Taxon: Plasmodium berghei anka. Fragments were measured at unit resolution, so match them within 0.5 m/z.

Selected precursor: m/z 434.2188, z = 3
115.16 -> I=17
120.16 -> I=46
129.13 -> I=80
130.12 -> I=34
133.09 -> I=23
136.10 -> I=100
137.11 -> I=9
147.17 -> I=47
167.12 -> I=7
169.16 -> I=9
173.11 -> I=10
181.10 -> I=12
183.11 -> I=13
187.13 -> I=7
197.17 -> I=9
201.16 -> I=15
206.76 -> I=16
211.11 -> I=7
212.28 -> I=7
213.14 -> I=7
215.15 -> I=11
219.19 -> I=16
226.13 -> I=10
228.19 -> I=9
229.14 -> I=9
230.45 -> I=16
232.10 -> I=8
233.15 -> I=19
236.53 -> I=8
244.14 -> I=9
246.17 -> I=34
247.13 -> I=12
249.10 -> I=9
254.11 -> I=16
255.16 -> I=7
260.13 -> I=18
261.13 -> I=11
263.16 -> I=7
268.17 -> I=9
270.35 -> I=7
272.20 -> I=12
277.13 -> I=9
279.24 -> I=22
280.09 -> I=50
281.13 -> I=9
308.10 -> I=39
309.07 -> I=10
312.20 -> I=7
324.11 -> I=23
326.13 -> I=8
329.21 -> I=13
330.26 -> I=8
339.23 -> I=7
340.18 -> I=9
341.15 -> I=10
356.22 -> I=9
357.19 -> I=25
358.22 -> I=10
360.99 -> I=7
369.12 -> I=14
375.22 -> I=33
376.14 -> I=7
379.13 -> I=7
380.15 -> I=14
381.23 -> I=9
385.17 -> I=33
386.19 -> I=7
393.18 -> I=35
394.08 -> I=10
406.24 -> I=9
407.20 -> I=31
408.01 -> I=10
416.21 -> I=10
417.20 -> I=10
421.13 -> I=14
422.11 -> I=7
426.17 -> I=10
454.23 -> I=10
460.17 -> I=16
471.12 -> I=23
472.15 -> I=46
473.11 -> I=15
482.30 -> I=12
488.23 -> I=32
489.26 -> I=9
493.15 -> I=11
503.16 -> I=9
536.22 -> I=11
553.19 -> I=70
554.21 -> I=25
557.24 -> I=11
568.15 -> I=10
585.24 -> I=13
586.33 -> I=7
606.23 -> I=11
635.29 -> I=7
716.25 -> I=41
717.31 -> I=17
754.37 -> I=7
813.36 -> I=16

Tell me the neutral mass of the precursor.
The value is 1299.635 Da, the product of (m/z − 1.00728) and 3.

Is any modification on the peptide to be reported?
Yes, it is modified: carbamidomethylation on C7.

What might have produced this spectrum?
MKDIPYC(cam)FVK, probability 99%

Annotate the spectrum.
Imm-F (120.16), y1-H2O (129.13), Imm-Y (136.10), y1 (147.17), y2-H2O (228.19), a2 (232.10), y2 (246.17), b2 (260.13), b3-H2O (357.19), y3 (393.18), y3 M+1 (394.08), y6++ (407.20), b4 (488.23), b4 M+1 (489.26), y4 (553.19), y4 M+1 (554.21), b5 or y9++ (585.24), y5 (716.25), y5 M+1 (717.31), y6 (813.36)

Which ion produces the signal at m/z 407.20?
At m/z 407.20 the ion is y6++, which denotes the last 6 residues (PYCFVK), charge 2+.